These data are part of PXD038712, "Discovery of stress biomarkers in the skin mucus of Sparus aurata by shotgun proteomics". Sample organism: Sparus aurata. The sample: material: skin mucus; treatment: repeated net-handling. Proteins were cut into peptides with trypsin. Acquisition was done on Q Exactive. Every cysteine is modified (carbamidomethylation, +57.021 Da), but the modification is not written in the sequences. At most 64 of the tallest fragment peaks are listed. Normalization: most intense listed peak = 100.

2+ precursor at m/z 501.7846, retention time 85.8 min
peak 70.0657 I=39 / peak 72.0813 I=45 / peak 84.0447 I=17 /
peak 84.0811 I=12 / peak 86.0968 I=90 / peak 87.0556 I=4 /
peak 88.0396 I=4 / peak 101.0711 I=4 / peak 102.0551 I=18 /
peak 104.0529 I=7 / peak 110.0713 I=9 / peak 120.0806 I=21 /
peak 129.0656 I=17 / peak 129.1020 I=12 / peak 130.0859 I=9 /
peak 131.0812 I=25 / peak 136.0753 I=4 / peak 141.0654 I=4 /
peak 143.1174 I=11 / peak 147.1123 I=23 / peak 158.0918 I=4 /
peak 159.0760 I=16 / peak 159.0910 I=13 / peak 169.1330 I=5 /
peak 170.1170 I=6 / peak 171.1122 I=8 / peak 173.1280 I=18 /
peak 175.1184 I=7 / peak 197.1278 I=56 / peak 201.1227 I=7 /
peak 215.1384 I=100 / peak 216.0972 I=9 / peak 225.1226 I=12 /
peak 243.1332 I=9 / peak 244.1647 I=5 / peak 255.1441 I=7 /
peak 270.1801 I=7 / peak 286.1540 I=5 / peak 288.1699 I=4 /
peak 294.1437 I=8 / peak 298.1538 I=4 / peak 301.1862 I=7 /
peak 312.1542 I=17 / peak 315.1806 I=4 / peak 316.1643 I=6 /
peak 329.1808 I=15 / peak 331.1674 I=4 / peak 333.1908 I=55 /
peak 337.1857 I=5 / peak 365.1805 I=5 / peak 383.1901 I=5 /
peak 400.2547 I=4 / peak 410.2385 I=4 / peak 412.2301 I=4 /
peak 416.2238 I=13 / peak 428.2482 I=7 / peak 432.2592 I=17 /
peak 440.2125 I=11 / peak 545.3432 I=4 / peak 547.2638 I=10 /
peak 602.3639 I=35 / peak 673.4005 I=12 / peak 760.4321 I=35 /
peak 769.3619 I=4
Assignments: 215.14 a2 | 86.10 immonium L/I | 333.19 y2 | 72.08 immonium V | 602.36 y5 | 760.43 y7 | 131.08 internal SA-28 | 147.11 y1 | 173.13 internal IS-28 | 102.06 a1 | 84.04 immonium E-18 | 129.07 internal AG | 432.26 y3 | 312.15 b3-18 | 159.08 internal SA | 329.18 internal ISAG | 159.09 immonium W | 673.40 y6 | 225.12 b2-18 | 129.10 y1-18 | 84.08 immonium K-17 | 143.12 internal GL-28 | 440.21 b5-18 | 130.09 y1-17 | 216.10 internal SAG | 243.13 b2 | 171.11 internal GL | 201.12 internal IS | 270.18 internal GLV | 316.16 y2-17 | 286.15 internal VW | 383.19 b4-18 | 315.18 y2-18 | 101.07 internal AG-28 | 141.07 internal SA-18 | 545.34 y4
First choice: EISAGLVWK, probability 99%
Modifications: none
Elemental formula: C47H75N11O13
Mass error: +0.1 ppm
Share of listed intensity explained: 73%
Backbone bonds with an ion: 7 of 8
Measured neutral mass: 1001.555 Da